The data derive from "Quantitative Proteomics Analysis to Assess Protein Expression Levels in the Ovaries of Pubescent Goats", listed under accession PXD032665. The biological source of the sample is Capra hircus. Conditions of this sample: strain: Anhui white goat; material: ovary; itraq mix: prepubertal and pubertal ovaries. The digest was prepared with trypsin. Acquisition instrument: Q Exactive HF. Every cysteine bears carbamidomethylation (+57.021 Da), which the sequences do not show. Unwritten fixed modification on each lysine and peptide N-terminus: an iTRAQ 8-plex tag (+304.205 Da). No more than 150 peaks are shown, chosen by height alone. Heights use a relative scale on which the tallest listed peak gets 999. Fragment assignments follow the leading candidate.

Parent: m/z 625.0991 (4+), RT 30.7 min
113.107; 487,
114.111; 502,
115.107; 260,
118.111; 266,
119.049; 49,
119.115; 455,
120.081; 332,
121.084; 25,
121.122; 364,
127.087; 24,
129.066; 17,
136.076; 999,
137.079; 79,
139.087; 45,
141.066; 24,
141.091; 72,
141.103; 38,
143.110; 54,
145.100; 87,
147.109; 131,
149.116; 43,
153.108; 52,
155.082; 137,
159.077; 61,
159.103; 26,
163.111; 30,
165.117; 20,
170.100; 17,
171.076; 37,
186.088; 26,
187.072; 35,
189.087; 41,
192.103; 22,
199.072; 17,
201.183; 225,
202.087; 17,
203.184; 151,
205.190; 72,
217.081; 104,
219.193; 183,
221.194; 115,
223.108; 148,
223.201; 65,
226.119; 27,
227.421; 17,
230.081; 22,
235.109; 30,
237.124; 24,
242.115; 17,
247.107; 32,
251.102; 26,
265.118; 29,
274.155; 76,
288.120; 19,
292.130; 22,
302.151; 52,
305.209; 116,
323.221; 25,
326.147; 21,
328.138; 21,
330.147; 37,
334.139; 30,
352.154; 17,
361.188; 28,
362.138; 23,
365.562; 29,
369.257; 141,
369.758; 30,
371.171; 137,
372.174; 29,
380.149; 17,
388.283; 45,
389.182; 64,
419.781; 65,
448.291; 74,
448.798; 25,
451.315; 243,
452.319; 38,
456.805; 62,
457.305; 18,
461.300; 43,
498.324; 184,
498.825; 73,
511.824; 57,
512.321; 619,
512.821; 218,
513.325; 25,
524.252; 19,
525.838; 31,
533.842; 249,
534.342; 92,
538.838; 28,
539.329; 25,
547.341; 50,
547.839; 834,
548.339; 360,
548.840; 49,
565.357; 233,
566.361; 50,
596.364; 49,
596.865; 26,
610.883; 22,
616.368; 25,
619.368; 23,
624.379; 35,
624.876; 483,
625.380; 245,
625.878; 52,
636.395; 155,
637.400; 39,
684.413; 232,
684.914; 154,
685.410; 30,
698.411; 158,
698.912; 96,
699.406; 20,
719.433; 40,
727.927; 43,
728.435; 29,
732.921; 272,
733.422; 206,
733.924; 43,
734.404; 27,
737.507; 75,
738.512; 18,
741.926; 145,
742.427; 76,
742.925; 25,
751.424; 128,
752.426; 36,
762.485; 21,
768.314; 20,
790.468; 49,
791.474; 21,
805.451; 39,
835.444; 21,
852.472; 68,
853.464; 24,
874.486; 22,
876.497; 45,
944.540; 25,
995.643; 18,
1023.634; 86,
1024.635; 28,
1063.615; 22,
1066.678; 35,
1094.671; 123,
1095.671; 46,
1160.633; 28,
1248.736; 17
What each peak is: 451.315 -> y(1) +K; 565.357 -> y(2) +N; 636.395 -> y(3) +A; 751.424 -> y(4) +D; 852.472 -> y(5) +T; 737.507 -> b(1) +K; 369.257 -> b(1)(2+); 419.781 -> b(2)(2+) +T; 448.291 -> b(3)(2+) +G; 1023.634 -> b(4) +Q; 512.321 -> b(4)(2+); 1094.671 -> b(5) +A; 547.839 -> b(5)(2+); 596.364 -> b(6)(2+) +P; 1248.736 -> b(7) +G; 698.411 -> b(8)(2+) +F; 741.926 -> b(9)(2+) +S; 619.368 -> y(3)-NH3; 835.444 -> y(5)-NH3; 538.838 -> b(5)-H2O(2+); 539.329 -> b(5)-NH3(2+); 616.368 -> b(7)-NH3(2+); 732.921 -> b(9)-H2O(2+); 995.643 -> a(4); 1066.678 -> a(5); 127.087 -> internal PG-CO; 141.066 -> internal TG-H2O; 155.082 -> internal PG; 159.077 -> internal TG; 186.088 -> internal GQ; 187.072 -> internal DA; 189.087 -> internal TD-CO; 199.072 -> internal TD-H2O; 217.081 -> internal TD; 223.108 -> internal SY-CO; 226.119 -> internal APG; 237.124 -> internal YT-CO; 247.107 -> internal YT-H2O; 251.102 -> internal SY; 265.118 -> internal YT; 288.120 -> internal TDA; 292.130 -> internal GFS; 302.151 -> internal PGF; 389.182 -> internal PGFS; 136.076 -> Imm-Y; 305.209 -> tag ion; 113.107 -> tag reporter; 114.111 -> tag reporter; 115.107 -> tag reporter; 118.111 -> tag reporter; 119.115 -> tag reporter; 121.122 -> tag reporter; 137.079 -> Imm-Y isotope; 369.758 -> b(1)(2+) isotope; 452.319 -> y(1) isotope; 512.821 -> b(4)(2+) isotope; 513.325 -> b(4)(2+) 2nd isotope; 548.339 -> b(5)(2+) isotope; 548.840 -> b(5)(2+) 2nd isotope; 566.361 -> y(2) isotope; 596.865 -> b(6)(2+) isotope; 637.400 -> y(3) isotope; 698.912 -> b(8)(2+) isotope; 733.422 -> b(9)-H2O(2+) isotope; 733.924 -> b(9)-H2O(2+) 2nd isotope; 738.512 -> b(1) isotope; 742.427 -> b(9)(2+) isotope; 742.925 -> b(9)(2+) 2nd isotope; 752.426 -> y(4) isotope; 1024.635 -> b(4) isotope; 1095.671 -> b(5) isotope
Suggested sequence: KTGQAPGFSYTDANK
How sure: almost certain, 99%
PTMs: only the fixed ones | Error: -2.7 ppm | Cleavages seen: 14 of 14 | Species: Bos taurus | Precursor neutral mass: 2496.367 Da | Order not fixed by the main ion series: none